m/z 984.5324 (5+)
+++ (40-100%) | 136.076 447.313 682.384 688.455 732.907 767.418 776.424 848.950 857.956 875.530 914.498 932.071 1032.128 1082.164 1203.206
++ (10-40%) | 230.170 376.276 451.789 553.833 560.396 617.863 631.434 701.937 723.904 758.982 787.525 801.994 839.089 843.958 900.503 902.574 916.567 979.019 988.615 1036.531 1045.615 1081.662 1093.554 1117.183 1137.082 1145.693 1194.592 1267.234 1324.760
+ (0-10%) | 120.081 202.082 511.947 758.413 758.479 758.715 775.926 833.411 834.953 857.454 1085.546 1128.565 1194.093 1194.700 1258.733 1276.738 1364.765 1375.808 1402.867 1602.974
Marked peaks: y1+ = 376.276 | y2+ = 447.313 | y3+ = 560.396 | y4+ = 631.434 | y5+ = 688.455 | y6+ = 787.525 | y7+ = 916.567 | y8+ = 1045.615 | y9+ = 1402.867 | y9++ = 701.937 | y10++ = 758.479 | y11+ = 1602.974 | y11++ = 801.994 | y12++ = 875.530 | y13++ = 932.071 | y14++ = 988.615 | y15++ = 1032.128 | y16++ = 1081.662 | y17++ = 1117.183 | y18++ = 1145.693 | b4+ = 902.574 | b4++ = 451.789 | b6++ = 553.833 | b7++ = 617.863 | b8++ = 682.384 | b9++ = 732.907 | b10++ = 776.424 | b11++ = 857.956 | b12++ = 914.498 | b13++ = 979.019 | b14++ = 1036.531 | b15++ = 1093.554 | b17++ = 1194.093 | b9-H2O++ = 723.904 | b10-H2O++ = 767.418 | b11-H2O++ = 848.950 | b16-NH3++ = 1128.565 | int NS = 202.082 | Imm-F = 120.081 | Imm-Y = 136.076 | cleaved tag = 230.170 | y10++ 13C = 758.982 | y16++ 13C = 1082.164 | b17++ 13C = 1194.592
Shortlist: {"(+229.16)-K(+229.16)LSDFGQETSYIEDNSNQNGAVSLIFSLK(+229.16)EEVGALAK(+229.16)": "99%"}
PTMs: a TMT 6/10/11-plex tag on the N-terminus, a TMT 6/10/11-plex tag on K1, a TMT 6/10/11-plex tag on K29 and a TMT 6/10/11-plex tag on K37
Elemental formula: C207[13C]16H357N49[15N]4O70
Theoretical neutral mass: 4917.6423 Da
Bonds covered: 30 of 36
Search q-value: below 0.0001
Species: Mus musculus
Order not shown by the fragments: K1-D4, F5-G6, S16-N17, Q18-N19

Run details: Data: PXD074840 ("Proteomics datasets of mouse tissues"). The biological source of the sample is Mus musculus. Recorded for this sample: strain: C57BL/6N; sex: male and female mixed in TMT set. Protein cleavage by trypsin. Mass spectrometer: Orbitrap Exploris 240. Fragmentation method: HCD.